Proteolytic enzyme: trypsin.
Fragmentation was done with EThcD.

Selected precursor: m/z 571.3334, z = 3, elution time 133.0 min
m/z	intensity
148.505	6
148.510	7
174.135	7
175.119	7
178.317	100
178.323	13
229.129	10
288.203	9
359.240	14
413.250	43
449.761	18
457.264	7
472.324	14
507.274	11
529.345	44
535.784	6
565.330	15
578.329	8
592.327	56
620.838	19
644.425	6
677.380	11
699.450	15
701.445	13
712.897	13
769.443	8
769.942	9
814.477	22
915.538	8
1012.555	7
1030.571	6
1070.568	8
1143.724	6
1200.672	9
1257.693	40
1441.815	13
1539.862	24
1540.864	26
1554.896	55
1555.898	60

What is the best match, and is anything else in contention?
- RFPIIGDVDGLGLALR (prob. 0.99)

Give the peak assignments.
174.135 is c1, 175.119 is y1, 288.203 is y2, 359.240 is y3, 449.761 is b8 2+, 472.324 is y4, 507.274 is b9 2+, 529.345 is y5, 535.784 is b10 2+, 565.330 is precursor-H2O 3+, 592.327 is b11 2+, 620.838 is b12 2+, 644.425 is c5, 677.380 is b13 2+, 699.450 is y7, 701.445 is c6, 712.897 is b14 2+, 769.443 is b15 2+, 769.942 is b15 2+ 13C, 814.477 is y8, 915.538 is c8, 1012.555 is z10, 1030.571 is c9, 1070.568 is b10, 1200.672 is c11, 1257.693 is c12, 1441.815 is c14, 1539.862 is z15, 1540.864 is z15+H, 1554.896 is c15, 1555.898 is c15 13C

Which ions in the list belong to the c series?
c1, c5, c6, c8, c9, c11, c12, c14 and c15.

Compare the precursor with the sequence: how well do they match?
The theoretical m/z is 571.3333, which gives an error of +0.2 ppm.